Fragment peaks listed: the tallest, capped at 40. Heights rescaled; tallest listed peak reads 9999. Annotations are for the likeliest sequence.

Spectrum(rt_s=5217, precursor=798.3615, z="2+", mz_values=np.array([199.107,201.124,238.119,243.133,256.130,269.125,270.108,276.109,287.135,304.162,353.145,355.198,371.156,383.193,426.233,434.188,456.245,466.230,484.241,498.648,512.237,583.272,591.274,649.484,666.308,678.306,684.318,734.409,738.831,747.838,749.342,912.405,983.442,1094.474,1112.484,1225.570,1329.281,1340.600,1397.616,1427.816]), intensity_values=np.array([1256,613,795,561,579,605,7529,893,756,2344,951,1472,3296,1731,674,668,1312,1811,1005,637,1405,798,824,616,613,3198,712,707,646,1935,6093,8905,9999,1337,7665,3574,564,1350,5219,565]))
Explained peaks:
y2: 304.162
y5: 591.274
y6: 678.306
y7: 749.342
y8: 912.405
y9: 983.442
y10: 1112.484
y11: 1225.570
y12: 1340.600
y13: 1397.616
y14 2+: 747.838
b2: 199.107
b3: 256.130
b4: 371.156
b5: 484.241
b7: 684.318
y2-NH3: 287.135
y10-H2O: 1094.474
y14-H2O 2+: 738.831
b3-H2O: 238.119
b4-H2O: 353.145
b5-H2O: 466.230
b7-H2O: 666.308
a5: 456.245
int LE: 243.133
int PGD: 270.108
int PGDL: 383.193
int PGDLE: 512.237
int PGDLEA: 583.272
Best candidate: TPGDLEAYASSAEER - confident
Modifications: none | Molecular formula: C66H102N18O28 | Theoretical neutral mass: 1594.7111 Da | Backbone bonds with an ion: 11 of 14 | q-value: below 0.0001 | Protein match: N5-carboxyaminoimidazole ribonucleotide mutase (purE, Q8KFF6) | Protein's organism: Chlorobaculum tepidum | Order not fixed by the main ion series: S11-E13, E14-R15

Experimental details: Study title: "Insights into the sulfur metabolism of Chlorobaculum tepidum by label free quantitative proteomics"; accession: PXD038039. In terms of species, the sample is from Chlorobaculum tepidum TLS. Experimental condition: material: whole cell lysate; time: 40 hours post incubation. Digestion: trypsin. For these spectra the fragmentation method was HCD.